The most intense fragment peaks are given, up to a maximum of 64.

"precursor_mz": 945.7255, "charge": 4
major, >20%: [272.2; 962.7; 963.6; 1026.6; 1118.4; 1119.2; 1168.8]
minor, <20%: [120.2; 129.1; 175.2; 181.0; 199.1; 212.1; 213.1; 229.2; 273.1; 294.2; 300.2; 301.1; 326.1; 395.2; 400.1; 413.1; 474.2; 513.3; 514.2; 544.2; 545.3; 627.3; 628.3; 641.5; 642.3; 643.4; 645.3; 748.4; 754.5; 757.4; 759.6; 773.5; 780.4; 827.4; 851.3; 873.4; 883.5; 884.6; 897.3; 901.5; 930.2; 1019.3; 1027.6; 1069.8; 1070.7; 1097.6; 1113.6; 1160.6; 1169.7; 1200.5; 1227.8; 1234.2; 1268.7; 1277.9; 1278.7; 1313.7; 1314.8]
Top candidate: IKDNAVLFPDISMTPTIPWSPNRQWDEQLDPR, probability 98%
Formula: C170H259N45O51S
Calculated monoisotopic mass: 3778.8777 Da
Matched intensity: 51%
Bond coverage: 13 of 31
Protein match: Probable helicase with zinc finger domain (Helz, Q6DFV5)
Precursor neutral mass: 3778.873 Da
Fragment assignments:
m/z 272.2: y2
m/z 1118.4: y18^2
m/z 962.7: y15^2
m/z 1168.8: y19^2
m/z 901.5: b8
m/z 641.5: b6
m/z 1277.9: y21^2
m/z 1069.8: y17^2
m/z 1113.6: b10
m/z 1234.2: y20^2
m/z 754.5: b7
m/z 757.4: y6
m/z 175.2: y1
m/z 642.3: b6 M+1
m/z 884.6: b8-NH3
m/z 883.5: b8-H2O
m/z 1313.7: b12
m/z 1314.8: b12 M+1
m/z 120.2: immonium F

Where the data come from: The sample originates from Mus musculus. Conditions of this sample: strain: TX1072 female embryonic stem cell line or derived clone; material: embryonic stem cell nuclear extract; extract: anti-FLAG immunoprecipitation, on-bead digest. Peptides were produced with trypsin as the protease. Fragmentation: HCD; instrument: Orbitrap Fusion. Low-resolution MS/MS; allow 0.5 m/z on fragment masses.